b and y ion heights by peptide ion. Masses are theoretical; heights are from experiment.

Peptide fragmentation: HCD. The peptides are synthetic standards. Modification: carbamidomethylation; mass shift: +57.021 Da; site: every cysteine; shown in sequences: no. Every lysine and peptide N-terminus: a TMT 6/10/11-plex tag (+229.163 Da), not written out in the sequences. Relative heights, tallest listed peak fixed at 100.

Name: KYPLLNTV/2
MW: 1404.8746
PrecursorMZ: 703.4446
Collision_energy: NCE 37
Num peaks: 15
118.086 2 y1
219.134 13 y2
333.177 2 y3
480.818 100 b4^2
537.360 56 b5^2
587.428 25 b1
594.381 74 b6^2
644.905 14 b7^2
656.398 3 y6
750.491 17 b2
819.461 2 y7
847.544 2 b3
960.628 14 b4
1073.712 8 b5
1187.755 3 b6

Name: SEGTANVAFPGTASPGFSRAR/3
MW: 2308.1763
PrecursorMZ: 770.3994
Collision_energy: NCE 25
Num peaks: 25
175.119 20 y1
317.202 9 b1
395.720 18 y7^2
439.236 9 y8^2
446.245 16 b2
474.754 6 y9^2
553.789 13 y11^2
602.315 94 y12^2
604.314 9 b4
675.351 8 b5
675.849 27 y13^2
711.368 7 y14^2
760.902 12 y15^2
789.394 52 b6
790.432 30 y7
853.442 8 y17^2
877.464 11 y8
888.462 17 b7
932.477 37 y19^2
959.500 76 b8
996.998 14 y20^2
1032.521 12 b19^2
1068.040 34 b20^2
1106.570 100 y11
1203.623 61 y12

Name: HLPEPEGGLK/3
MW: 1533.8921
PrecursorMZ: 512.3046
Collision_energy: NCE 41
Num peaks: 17
184.118 1 b1^2
240.660 5 b2^2
289.187 6 b3^2
353.708 6 b4^2
367.229 94 b1
376.276 43 y1
402.234 2 b5^2
415.253 6 y6^2
480.313 100 b2
489.360 10 y2
546.381 14 y3
577.366 3 b3
603.403 64 y4
706.409 25 b4
732.445 26 y5
829.498 15 y6
958.541 1 y7

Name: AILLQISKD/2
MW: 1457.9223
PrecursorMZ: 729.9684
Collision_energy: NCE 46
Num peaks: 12
301.207 100 b1
414.291 85 b2
491.303 12 y2
527.375 76 b3
578.335 25 y3
640.460 35 b4
691.419 13 y4
768.518 31 b5
819.477 7 y5
881.602 5 b6
932.561 9 y6
1045.646 5 y7

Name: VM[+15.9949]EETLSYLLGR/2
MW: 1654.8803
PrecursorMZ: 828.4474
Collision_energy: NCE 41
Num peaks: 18
175.119 100 y1
232.140 28 y2
329.239 97 b1
345.224 23 y3
458.309 18 y4
476.274 8 b2
605.317 10 b3
621.372 26 y5
708.404 21 y6
734.359 18 b4
821.488 38 y7
835.407 18 b5
922.536 51 y8
948.491 13 b6
1035.523 21 b7
1051.578 36 y9
1180.621 44 y10
1198.586 5 b8

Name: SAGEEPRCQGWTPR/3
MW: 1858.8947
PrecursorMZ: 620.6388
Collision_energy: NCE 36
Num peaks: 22
175.119 23 y1
272.172 9 y2
317.202 3 b1
373.219 4 y3
388.239 4 b2
445.261 5 b3
452.708 1 y7^2
478.754 2 b7^2
559.299 2 y4
574.303 27 b4
579.285 100 y9^2
616.320 8 y5
622.798 2 b9^2
643.807 6 y10^2
651.309 6 b10^2
703.346 48 b5
736.839 3 y12^2
744.349 10 b11^2
772.357 5 y13^2
794.872 9 b12^2
843.399 6 b13^2
904.409 11 y7

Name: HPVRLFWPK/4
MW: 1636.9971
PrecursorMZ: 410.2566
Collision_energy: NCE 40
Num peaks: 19
184.118 14 b1^2
232.645 1 b2^2
237.168 17 y2^2
240.489 6 b4^3
282.179 2 b3^2
360.229 73 b4^2
367.229 56 b1
376.276 100 y1
416.771 16 b5^2
464.282 2 b2
473.328 98 y2
490.306 15 b6^2
563.350 8 b3
583.345 1 b7^2
636.395 2 y8^2
659.408 1 y3
719.451 1 b4
832.535 2 b5
979.604 3 b6

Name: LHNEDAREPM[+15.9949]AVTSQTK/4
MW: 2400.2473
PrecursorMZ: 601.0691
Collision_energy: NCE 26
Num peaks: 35
239.165 7 y2^2
240.660 2 b2^2
297.682 5 b3^2
303.195 11 y3^2
343.254 2 b1
346.711 10 y4^2
362.203 11 b4^2
376.276 50 y1
397.234 9 y5^2
419.716 5 b5^2
431.225 2 b9^3
446.769 1 y6^2
455.235 1 b6^2
477.323 100 y2
480.236 27 b10^3
480.313 6 b2
503.915 65 b11^3
533.286 1 b7^2
536.938 22 b12^3
570.621 32 b13^3
597.807 7 b8^2
599.631 5 b14^3
605.382 36 y3
642.318 2 b15^3
676.000 3 b16^3
692.414 37 y4
719.851 14 b10^2
755.370 52 b11^2
793.462 43 y5
804.904 43 b12^2
838.426 7 b5
839.935 1 y13^2
855.428 17 b13^2
898.944 6 b14^2
962.973 3 b15^2